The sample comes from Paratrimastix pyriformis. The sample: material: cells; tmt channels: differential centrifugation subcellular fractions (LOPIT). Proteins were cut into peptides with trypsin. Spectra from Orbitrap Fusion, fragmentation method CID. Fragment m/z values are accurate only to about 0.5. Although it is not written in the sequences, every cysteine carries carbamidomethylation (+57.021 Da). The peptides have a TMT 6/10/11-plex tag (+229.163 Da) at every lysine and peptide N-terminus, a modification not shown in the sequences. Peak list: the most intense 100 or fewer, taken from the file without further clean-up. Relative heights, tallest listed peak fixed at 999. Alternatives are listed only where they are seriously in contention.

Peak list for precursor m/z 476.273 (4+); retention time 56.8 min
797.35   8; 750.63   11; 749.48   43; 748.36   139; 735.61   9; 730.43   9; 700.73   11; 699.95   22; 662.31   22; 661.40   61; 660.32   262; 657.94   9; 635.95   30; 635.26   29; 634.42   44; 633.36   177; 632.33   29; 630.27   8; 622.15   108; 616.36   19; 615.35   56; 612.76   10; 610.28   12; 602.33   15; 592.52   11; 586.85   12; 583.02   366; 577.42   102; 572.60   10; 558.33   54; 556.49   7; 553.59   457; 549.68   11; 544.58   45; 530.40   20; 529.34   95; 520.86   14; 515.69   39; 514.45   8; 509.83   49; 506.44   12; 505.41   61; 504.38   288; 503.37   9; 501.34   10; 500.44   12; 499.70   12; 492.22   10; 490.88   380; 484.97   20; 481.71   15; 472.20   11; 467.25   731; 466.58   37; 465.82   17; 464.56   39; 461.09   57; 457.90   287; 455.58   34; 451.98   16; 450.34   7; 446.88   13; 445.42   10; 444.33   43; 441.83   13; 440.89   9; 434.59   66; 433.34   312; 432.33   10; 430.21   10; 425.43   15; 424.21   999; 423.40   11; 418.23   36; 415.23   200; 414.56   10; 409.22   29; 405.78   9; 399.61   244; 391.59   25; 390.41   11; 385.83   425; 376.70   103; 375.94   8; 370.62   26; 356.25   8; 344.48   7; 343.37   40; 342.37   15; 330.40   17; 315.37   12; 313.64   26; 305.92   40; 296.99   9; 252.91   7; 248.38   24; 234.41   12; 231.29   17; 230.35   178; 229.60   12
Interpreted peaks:
* 343.37 = b1
* 385.83 = b6 3+
* 399.61 = b5 2+
* 415.23 = y7 3+ or y2-H2O
* 424.21 = b7 3+
* 433.34 = y2
* 444.33 = a2
* 467.25 = b8 3+
* 490.88 = b9 3+
* 504.38 = y3
* 505.41 = y3 iso1
* 529.34 = b3
* 530.40 = b3 iso1
* 553.59 = y6 2+
* 615.35 = y4-H2O
* 616.36 = y4-H2O iso1
* 622.15 = y7 2+
* 633.36 = y4
* 634.42 = y4 iso1
* 660.32 = b4
* 661.40 = b4 iso1
* 699.95 = b8 2+
* 748.36 = y5
* 749.48 = y5 iso1
Match: IEGMHKDEAGK
Conf.: very strong
Modifications: only the fixed ones
Backbone bonds with an ion: 8 of 10
Protein's organism: Paratrimastix pyriformis
Order not shown by the fragments: E2-G3, G10-K11